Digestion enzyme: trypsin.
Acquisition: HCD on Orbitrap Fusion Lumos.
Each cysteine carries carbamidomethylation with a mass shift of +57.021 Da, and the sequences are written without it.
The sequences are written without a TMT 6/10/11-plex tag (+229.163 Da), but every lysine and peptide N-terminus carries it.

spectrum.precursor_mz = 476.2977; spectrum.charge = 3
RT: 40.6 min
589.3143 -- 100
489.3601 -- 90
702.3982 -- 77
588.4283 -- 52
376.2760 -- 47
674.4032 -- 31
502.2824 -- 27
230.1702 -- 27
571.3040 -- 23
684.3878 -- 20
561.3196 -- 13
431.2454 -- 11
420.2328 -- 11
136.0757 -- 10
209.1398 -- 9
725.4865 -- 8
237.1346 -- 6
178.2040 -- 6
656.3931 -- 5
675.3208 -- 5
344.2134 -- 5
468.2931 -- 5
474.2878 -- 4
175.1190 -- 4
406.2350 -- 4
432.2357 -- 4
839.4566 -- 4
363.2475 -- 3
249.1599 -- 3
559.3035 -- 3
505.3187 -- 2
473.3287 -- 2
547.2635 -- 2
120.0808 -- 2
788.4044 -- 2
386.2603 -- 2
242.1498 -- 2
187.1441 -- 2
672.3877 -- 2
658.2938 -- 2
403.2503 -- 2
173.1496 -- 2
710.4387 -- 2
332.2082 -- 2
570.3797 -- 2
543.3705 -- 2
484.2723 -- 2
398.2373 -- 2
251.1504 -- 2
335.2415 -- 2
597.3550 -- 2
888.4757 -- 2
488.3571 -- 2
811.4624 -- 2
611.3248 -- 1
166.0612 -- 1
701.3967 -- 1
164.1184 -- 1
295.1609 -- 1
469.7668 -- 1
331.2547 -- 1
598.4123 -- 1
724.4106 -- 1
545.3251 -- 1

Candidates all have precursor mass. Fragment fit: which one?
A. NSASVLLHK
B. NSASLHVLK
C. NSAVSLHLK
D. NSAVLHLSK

(B)

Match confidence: almost certain
Fragment matches: int HV-CO = 209.1398; tag ion = 230.1702; int HV = 237.1346; int LH = 251.1504; b1 = 344.2134; y4++ = 363.2475; y1 = 376.2760; a2 = 403.2503; b6++ = 420.2328; b2 = 431.2454; b7++ = 469.7668; a3 = 474.2878; b3-H2O = 484.2723; y2 = 489.3601; b3 = 502.2824; a4 = 561.3196; b4-H2O = 571.3040; y3 = 588.4283; b4 = 589.3143; a5 = 674.4032; b5-H2O = 684.3878; b5 = 702.3982; y4 = 725.4865; a6 = 811.4624; b6 = 839.4566